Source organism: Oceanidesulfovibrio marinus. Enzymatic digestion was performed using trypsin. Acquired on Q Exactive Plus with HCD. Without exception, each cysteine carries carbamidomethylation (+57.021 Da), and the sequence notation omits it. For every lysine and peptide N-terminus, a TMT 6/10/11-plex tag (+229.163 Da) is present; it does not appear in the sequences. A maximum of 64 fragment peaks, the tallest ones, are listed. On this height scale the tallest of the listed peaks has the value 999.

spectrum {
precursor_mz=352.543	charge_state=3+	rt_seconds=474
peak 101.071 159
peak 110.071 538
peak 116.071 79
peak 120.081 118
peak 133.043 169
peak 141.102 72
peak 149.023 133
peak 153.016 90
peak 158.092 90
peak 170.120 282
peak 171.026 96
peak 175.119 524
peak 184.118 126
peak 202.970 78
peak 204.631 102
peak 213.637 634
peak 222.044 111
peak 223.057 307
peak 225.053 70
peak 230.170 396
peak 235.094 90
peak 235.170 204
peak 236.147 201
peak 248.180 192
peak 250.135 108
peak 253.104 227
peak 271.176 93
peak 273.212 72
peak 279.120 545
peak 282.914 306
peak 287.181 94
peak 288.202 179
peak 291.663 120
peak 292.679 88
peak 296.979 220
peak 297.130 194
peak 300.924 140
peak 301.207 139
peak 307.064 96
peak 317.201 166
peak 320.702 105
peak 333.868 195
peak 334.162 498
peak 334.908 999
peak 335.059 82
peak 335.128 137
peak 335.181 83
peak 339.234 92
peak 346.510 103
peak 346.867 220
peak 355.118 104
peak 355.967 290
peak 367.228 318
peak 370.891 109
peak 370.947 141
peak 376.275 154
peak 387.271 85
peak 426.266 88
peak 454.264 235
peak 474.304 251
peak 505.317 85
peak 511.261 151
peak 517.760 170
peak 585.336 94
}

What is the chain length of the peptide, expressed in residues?
Length: 7 residues.

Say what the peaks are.
  175.119 y1 +R
  288.202 y2 +L
  387.271 y3 +V
  474.304 y4 +S
  317.201 b1 +S
  454.264 b2 +H
  291.663 b3²⁺ +Q
  335.181 b4²⁺ +S
  158.092 y1-NH3
  271.176 y2-NH3
  585.336 y5-NH3
  292.679 y5-H2O²⁺
  426.266 a2
  346.867 precursor-NH3³⁺
  101.071 imm. Q
  110.071 imm. H
  230.170 whole tag

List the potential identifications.
- SHQSVLR - very high

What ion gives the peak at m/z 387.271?
Ion: y3. m/z: 387.271. Corresponds to the last 3 residues (VLR), charge 1+.

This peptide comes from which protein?
DUF2142 domain-containing protein (DQK91_00935, A0A6P1ZKP5), residues 118 to 124; number of other genes with the same peptide: 1.

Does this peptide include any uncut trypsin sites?
Zero.